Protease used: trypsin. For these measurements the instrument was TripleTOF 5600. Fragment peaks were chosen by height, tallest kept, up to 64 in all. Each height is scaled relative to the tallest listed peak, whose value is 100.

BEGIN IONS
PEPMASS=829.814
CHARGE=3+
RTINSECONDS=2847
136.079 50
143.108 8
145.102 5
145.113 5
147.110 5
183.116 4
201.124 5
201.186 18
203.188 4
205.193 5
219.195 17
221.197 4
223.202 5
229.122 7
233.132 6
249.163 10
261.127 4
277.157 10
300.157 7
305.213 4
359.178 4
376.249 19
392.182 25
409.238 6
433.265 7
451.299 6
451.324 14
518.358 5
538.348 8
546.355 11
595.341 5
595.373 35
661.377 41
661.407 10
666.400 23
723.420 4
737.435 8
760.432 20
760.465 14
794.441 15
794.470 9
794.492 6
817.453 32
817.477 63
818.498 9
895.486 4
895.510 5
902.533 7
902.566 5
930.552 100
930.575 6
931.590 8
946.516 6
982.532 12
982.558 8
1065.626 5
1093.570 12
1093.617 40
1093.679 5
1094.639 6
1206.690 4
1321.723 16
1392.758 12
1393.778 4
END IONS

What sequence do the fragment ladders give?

The precursor appears at m/z 829.814 with charge 3+; its neutral mass is 2486.420 Da.

y ladder (C-terminus first), start = water + proton (19.018):
y1 451.324: +432.306 = K(+304.21)
y2 538.348: +87.024 = S
y3 595.373: +57.025 = G
y4 666.400: +71.027 = A
y5 737.435: +71.035 = A
y6 794.470: +57.035 = G
y7 895.510: +101.040 = T
y8 982.558: +87.048 = S
Delta mass, final y ion to intact peptide (MH+): 1504.87 = an open gap

b ions, from the N-terminus, starting at a proton (1.007):
b1 376.249: +375.242 = A with the terminal +304.21
b2 433.265: +57.016 = G
b3 546.355: +113.090 = L/I
b4 661.377: +115.022 = D
b5 760.465: +99.088 = V
b6 817.477: +57.012 = G
b7 930.552: +113.075 = L/I
b8 1093.617: +163.065 = Y
b9 1206.690: +113.073 = L/I
b10 1321.723: +115.033 = D
b11 1392.758: +71.035 = A

From b 1392.758, y 982.558 and the neutral mass: 113.12 = L/I

Calculated mass 2486.384 Da; matched peptide [iTRAQ8plex]-AGLDVGLYLDAISTGAAGSK[iTRAQ8plex]. The steps do not tell L from I, so the letters chosen there are not shown by the ladders.

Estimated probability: 0.99
Marked peaks:
136.079	imm. Y
201.124	internal-IS
305.213	cleaved tag
376.249	b1
392.182	internal-YLD
433.265	b2
451.324	y1
518.358	a3
538.348	y2
546.355	b3
595.373	y3
661.377	b4
666.400	y4
737.435	y5
760.465	b5
794.470	y6
817.477	b6
895.510	y7
930.552	b7
982.558	y8
1065.626	a8
1093.617	b8
1206.690	b9
1321.723	b10
1392.758	b11